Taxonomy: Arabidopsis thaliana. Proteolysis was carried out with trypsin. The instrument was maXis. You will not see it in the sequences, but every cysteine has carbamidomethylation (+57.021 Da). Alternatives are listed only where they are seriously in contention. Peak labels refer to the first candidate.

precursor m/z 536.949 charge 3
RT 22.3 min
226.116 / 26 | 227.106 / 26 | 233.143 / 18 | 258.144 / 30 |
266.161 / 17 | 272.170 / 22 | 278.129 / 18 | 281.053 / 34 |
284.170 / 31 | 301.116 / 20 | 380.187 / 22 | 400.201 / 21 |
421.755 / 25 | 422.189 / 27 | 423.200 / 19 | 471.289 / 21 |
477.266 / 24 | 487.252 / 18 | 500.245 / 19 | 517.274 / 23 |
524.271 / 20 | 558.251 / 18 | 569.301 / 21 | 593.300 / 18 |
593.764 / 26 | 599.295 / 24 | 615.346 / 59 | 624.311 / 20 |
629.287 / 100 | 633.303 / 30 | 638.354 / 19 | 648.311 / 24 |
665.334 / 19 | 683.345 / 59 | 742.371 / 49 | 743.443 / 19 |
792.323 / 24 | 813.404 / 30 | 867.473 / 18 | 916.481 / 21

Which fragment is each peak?
y2-H2O (266.161), y2 (284.170), DAVH internal (423.200), b5 (558.251), y5 (569.301), b6 (629.287), y6-H2O (665.334), y6 (683.345), b7 (742.371), b8 (813.404), y8 (867.473)

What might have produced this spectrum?
1. AKDNEAIAINDAVHK - near certain

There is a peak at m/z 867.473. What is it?
The signal at m/z 867.473 corresponds to y8, namely the last 8 residues (AINDAVHK), charge 1+.

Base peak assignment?
m/z 629.287 is assigned as b6, that is, the first 6 residues (AKDNEA), charge 1+.

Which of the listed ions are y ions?
y2, y5, y6 and y8.